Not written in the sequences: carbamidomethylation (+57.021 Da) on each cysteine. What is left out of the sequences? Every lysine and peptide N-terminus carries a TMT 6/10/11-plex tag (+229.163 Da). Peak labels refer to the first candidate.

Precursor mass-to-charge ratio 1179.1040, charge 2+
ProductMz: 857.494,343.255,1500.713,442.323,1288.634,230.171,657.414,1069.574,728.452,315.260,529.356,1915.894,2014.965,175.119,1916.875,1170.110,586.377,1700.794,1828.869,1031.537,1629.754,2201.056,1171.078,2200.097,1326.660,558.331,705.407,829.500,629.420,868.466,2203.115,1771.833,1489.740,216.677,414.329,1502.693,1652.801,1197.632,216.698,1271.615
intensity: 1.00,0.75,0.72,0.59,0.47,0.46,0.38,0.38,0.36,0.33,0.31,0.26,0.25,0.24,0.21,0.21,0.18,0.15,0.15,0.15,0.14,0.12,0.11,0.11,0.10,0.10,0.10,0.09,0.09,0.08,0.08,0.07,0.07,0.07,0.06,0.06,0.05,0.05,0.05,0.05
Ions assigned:
175.119 → y_1 +R
558.331 → y_5
705.407 → y_6 +F
868.466 → y_7 +Y
1031.537 → y_8 +Y
1288.634 → y_10 +QE
1500.713 → y_12 +PD
1629.754 → y_13 +E
1700.794 → y_14 +A
1771.833 → y_15 +A
1915.894 → y_17 +SG
2014.965 → y_18 +V
343.255 → b_1 +I
442.323 → b_2 +V
529.356 → b_3 +S
586.377 → b_4 +G
657.414 → b_5 +A
728.452 → b_6 +A
857.494 → b_7 +E
1069.574 → b_9 +PD
1197.632 → b_10 +Q
1489.740 → b_12 +EY
1652.801 → b_13 +Y
1271.615 → y_10-NH3
315.260 → a_1
414.329 → a_2
629.420 → a_5
829.500 → a_7
230.171 → intact tag
Suggested sequence: IVSGAAEPDQEYYFGQVVR
Assignment confidence: 0.99
Alternative assignments: n/a
Modified residues: only the fixed ones
Chemical formula: C104[13C]4H162N25[15N]O33
Precursor mass error: +1.4 ppm
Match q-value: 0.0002
From protein: Complement factor H (Cfh, Q91YB6)
Position in protein: 157-175
Species: Rattus norvegicus
Measured neutral mass: 2356.193 Da
Residues the ladder does not order: P8-D9, G15-V18

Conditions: The sample comes from Rattus norvegicus. Sample details: material: adenohypophysis; multiplexed conditions: negative control and GnRH (gonadorelin) treated. Cleaved with trypsin. Peptides were fragmented with HCD and the spectra were recorded on Q Exactive HF.